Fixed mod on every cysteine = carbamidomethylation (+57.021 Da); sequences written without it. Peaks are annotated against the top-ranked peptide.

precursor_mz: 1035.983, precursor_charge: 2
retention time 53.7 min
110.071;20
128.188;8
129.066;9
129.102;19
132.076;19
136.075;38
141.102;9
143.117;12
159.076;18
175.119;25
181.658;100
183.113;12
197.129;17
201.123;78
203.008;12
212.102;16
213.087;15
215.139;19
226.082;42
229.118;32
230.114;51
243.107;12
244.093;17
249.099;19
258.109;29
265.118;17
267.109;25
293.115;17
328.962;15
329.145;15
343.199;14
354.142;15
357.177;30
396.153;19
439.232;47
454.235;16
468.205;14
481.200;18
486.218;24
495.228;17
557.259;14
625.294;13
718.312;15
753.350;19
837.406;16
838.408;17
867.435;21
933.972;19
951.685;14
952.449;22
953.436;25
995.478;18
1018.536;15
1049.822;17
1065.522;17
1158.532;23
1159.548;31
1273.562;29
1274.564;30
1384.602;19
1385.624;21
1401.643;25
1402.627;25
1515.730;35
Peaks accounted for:
y1 +R	175.119
y3 +TY	439.232
y5 +AD	625.294
y6 +Q	753.350
y8 +EL	995.478
y9 +Y	1158.532
y10 +D	1273.562
y11 +Q	1401.643
b2 +DL	229.118
b3 +Q	357.177
b4 +E	486.218
b5 +A	557.259
y11-NH3	1384.602
b4-H2O	468.205
a2	201.123
internal QEA	329.145
imm. Y	136.075
y10 isotope	1274.564
Candidate: DLQEALQDYELQADTYR (99%)
Elemental formula: C89H135N23O34 | Calculated monoisotopic mass: 2069.9542 Da | Intensity explained: 34% | Bond coverage: 12 of 16 | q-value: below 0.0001 | Source protein: Envoplakin (Evpl, Q9D952) | Protein positions: 813-829 | Taxon: Mus musculus | Neutral mass: 2069.951 Da | Residues whose order the peaks leave open: D1-L2, E10-L11, A13-D14, T15-Y16

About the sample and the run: Source organism: Mus musculus. Recorded for this sample: material: keratinocytes; genotype: Cre-inducible TurboID-MAP3K1 transgenic. Protease for the digest: trypsin. The instrument in this experiment was Orbitrap Eclipse; ions were fragmented by HCD.